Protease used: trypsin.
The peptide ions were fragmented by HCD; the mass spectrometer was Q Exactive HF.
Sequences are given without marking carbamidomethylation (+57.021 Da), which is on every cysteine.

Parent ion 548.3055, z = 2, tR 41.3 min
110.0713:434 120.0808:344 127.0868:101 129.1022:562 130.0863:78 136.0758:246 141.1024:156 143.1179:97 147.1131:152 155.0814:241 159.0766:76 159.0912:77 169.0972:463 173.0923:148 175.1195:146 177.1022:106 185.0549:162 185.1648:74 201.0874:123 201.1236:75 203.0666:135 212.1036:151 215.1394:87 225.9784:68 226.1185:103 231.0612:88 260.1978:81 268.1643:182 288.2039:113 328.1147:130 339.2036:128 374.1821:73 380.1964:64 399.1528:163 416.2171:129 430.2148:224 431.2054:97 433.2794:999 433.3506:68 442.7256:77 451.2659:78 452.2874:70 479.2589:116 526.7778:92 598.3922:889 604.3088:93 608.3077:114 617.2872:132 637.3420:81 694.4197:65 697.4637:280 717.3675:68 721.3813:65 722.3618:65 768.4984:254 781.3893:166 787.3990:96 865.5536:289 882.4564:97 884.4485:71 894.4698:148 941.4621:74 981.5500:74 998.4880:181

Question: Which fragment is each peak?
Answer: 129.10 y1-H2O; 130.09 y1-NH3; 147.11 y1; 203.07 a2; 231.06 b2; 260.20 y2; 268.16 PAV internal; 328.11 b3; 339.20 PQL internal; 399.15 b4; 433.28 y8²⁺; 452.29 PQLL internal; 598.39 y5; 697.46 y6; 768.50 y7; 865.55 y8

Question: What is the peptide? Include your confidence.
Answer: DDPAVPQLLK (secure)